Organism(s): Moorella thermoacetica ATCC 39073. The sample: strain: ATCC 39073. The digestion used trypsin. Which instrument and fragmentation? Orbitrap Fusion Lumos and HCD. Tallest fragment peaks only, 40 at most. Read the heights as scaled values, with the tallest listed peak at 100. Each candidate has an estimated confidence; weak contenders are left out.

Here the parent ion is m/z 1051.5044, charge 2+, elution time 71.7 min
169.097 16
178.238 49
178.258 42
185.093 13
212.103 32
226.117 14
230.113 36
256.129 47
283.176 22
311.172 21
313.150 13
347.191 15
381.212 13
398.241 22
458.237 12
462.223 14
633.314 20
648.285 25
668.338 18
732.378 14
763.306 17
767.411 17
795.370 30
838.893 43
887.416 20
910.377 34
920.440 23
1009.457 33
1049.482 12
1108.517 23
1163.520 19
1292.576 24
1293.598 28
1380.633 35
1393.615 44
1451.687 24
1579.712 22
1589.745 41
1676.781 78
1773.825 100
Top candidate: GLPASPGAASGQVVFDADDAEK, 99%
Modifications: none; Mass error: -1.0 ppm; Share of listed intensity explained: 48%; Cleavages seen: 12 of 21; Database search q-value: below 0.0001; Neutral mass: 2100.994 Da; Order not shown by the fragments: G1-S5, G7-A8, G11-Q12, A17-D18, A20-K22
Matched peaks:
AAS-H2O internal: 212.103
PGA internal: 226.117
AAS internal: 230.113
PAS internal: 256.129
ASPG internal: 313.150
y3: 347.191
y4: 462.223
y6: 648.285
y7: 763.306
y17++: 838.893
y8: 910.377
y9: 1009.457
y10: 1108.517
y12: 1293.598
y13: 1380.633
y14: 1451.687
y16: 1579.712
y17: 1676.781